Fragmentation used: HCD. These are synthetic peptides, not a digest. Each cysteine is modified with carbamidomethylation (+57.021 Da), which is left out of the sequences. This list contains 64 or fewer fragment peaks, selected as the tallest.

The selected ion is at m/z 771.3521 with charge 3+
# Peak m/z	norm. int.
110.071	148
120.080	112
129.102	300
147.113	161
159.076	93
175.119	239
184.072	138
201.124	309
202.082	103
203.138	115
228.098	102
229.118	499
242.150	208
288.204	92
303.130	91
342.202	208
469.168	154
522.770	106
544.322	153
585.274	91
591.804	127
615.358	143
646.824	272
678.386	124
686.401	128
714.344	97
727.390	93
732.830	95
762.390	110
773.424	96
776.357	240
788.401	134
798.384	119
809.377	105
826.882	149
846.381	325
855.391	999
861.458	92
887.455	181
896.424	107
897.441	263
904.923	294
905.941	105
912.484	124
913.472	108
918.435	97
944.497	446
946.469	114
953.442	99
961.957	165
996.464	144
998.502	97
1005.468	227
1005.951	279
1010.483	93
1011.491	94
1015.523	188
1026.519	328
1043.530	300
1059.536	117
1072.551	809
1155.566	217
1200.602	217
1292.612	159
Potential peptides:
1) GSGTSNVGTSGDHENSFMKMLR (0.99)
Mods: none
Calculated monoisotopic mass: 2311.0321 Da
Share of listed intensity explained: 42%
Backbone bonds with an ion: 15 of 21
Observed mass: 2311.034 Da
Interpreted peaks: 175.119 -> y1+ | 288.204 -> y2+ | 678.386 -> y5+ | 912.484 -> y7+ | 1026.519 -> y8+ | 1155.566 -> y9+ | 1292.612 -> y10+ | 646.824 -> y10++ | 732.830 -> y12++ | 776.357 -> y13++ | 826.882 -> y14++ | 855.391 -> y15++ | 904.923 -> y16++ | 961.957 -> y17++ | 1005.468 -> y18++ | 202.082 -> b3+ | 303.130 -> b4+ | 846.381 -> y15-H2O++ | 896.424 -> y16-NH3++ | 953.442 -> y17-NH3++ | 996.464 -> y18-H2O++ | 184.072 -> b3-H2O+ | 585.274 -> b7-H2O+ | 159.076 -> int(GT) | 110.071 -> immonium H | 120.080 -> immonium F